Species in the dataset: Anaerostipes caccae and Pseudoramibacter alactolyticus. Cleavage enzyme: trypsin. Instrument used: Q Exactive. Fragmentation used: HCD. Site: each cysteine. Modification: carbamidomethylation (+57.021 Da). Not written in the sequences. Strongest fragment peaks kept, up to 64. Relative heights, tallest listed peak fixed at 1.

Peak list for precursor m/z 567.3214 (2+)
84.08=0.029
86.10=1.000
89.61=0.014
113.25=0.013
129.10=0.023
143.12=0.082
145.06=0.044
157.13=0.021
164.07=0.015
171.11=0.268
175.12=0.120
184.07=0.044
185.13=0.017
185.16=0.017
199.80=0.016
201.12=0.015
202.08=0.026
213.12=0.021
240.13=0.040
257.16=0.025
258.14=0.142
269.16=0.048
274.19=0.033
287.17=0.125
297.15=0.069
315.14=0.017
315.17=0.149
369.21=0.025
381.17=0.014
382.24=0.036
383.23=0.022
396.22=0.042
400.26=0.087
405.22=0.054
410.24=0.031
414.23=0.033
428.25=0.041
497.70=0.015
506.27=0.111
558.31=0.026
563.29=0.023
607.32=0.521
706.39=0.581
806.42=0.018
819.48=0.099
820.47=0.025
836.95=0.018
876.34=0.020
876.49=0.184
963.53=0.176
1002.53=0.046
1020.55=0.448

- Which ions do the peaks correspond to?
  175.12 y1 | 274.19 y2 | 405.22 y3 | 506.27 y4 | 607.32 y5 | 706.39 y6 | 819.48 y7 | 410.24 y7++ | 876.49 y8 | 963.53 y9 | 1020.55 y10 | 171.11 b2 | 258.14 b3 | 315.17 b4 | 428.25 b5 | 257.16 y2-NH3 | 240.13 b3-H2O | 297.15 b4-H2O | 143.12 a2 | 287.17 a4 | 400.26 a5 | 558.31 parent-H2O++ | 145.06 int(GS) | 184.07 int(GSG-H2O) | 201.12 int(VT) | 202.08 int(GSG) | 86.10 imm L/I

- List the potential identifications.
  IGSGLVTTMVR 0.99

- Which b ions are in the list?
  b2, b3, b4 and b5.